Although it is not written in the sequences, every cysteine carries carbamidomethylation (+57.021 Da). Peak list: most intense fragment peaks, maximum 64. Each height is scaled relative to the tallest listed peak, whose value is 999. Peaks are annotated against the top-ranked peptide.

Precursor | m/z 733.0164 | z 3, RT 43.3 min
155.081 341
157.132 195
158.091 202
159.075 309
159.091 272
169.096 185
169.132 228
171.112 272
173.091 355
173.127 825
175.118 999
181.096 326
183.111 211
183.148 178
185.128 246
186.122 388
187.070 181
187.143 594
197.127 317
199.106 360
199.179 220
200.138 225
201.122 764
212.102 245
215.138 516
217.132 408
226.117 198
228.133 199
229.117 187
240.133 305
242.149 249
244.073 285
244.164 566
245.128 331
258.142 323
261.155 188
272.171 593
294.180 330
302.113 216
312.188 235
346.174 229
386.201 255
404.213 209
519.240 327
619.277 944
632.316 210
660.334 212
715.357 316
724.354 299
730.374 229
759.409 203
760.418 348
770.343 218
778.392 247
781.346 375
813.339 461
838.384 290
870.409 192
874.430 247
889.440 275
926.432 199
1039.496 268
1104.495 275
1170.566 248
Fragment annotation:
mz,ion
813.34,y14^2
217.13,a2
781.35,y14-64^2
760.42,y6
245.13,b2
519.24,y4
258.14,y2-17
386.20,y3-18
346.17,b3
632.32,y5
404.21,y3
926.43,y16^2
Candidate peptides: {"FPTLLSGSDDM(ox)QEKIDEQK": "fairly confident"}
Mods: oxidation on M11
Elemental formula: C93H149N23O36S
Calculated mass: 2196.0256 Da
Error: +0.8 ppm
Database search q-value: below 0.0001
Species: Phaeodactylum tricornutum
Measured neutral mass: 2196.027 Da

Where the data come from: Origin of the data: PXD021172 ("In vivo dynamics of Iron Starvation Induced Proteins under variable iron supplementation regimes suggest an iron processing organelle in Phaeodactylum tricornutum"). Organism of origin: Phaeodactylum tricornutum. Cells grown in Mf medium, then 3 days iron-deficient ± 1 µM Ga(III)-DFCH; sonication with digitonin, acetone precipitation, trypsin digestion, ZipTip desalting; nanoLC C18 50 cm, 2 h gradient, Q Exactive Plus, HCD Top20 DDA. Recorded for this sample: material: cells. The peptides result from digestion with trypsin. MS used: Q Exactive Plus.